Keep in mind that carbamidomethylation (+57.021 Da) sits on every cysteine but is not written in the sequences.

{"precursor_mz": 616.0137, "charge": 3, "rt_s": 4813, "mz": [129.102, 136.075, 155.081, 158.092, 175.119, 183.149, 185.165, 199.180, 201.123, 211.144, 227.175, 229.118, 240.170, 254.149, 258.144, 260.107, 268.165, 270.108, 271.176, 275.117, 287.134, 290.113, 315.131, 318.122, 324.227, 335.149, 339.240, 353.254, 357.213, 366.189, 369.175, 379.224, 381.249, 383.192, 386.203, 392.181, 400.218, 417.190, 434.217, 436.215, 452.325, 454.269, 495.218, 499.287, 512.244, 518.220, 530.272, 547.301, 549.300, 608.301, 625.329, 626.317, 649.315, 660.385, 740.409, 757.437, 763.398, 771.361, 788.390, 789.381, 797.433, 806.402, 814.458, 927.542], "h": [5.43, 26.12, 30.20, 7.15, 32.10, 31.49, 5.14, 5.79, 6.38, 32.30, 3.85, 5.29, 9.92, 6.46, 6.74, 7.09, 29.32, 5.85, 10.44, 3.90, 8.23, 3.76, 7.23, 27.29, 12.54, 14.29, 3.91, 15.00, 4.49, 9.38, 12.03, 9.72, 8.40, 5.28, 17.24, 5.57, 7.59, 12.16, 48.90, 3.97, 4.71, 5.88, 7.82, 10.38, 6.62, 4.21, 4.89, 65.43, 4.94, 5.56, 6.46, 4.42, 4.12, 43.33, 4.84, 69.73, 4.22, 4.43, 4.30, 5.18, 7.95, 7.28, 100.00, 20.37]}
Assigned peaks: 175.119 y1 +R | 335.149 y2 +C | 434.217 y3 +V | 547.301 y4 +I | 660.385 y5 +L | 757.437 y6 +P | 379.224 y6++ | 814.458 y7 +G | 927.542 y8 +I | 271.176 b2 +VK[Carbamyl] | 386.203 b3 +D | 499.287 b4 +L | 806.402 b7 +YSG | 158.092 y1-NH3 | 318.122 y2-NH3 | 417.190 y3-NH3 | 530.272 y4-NH3 | 740.409 y6-NH3 | 797.433 y7-NH3 | 254.149 b2-NH3 | 369.175 b3-NH3 | 366.189 b6-H2O++ | 788.390 b7-H2O | 789.381 b7-NH3 | 155.081 int GP | 183.149 int PL-CO | 199.180 int LI-CO | 201.123 int DL-CO | 211.144 int PL | 227.175 int LI | 229.118 int DL | 258.144 int SGL | 260.107 int VC | 268.165 int IGP | 287.134 int K[Carbamyl]D | 324.227 int PLI | 381.249 int LIGP | 392.181 int DLY | 400.218 int K[Carbamyl]DL | 136.075 Imm-Y
Call: VK[Carbamyl]DLYSGLIGPLIVCR 70%; or [Carbamyl]-VKDLYSGLIGPLIVCR 20%
Taxon: Vicugna pacos | Neutral mass: 1845.019 Da

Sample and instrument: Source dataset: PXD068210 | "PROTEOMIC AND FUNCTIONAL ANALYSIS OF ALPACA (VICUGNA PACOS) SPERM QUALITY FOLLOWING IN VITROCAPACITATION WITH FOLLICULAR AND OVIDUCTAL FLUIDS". The sample was sourced from Vicugna pacos. Sample conditions: material: follicular fluid; time: preovulatory (7-9 mm follicles). Proteins were subjected to digestion with trypsin. MS instrument: Q Exactive | fragmentation: HCD.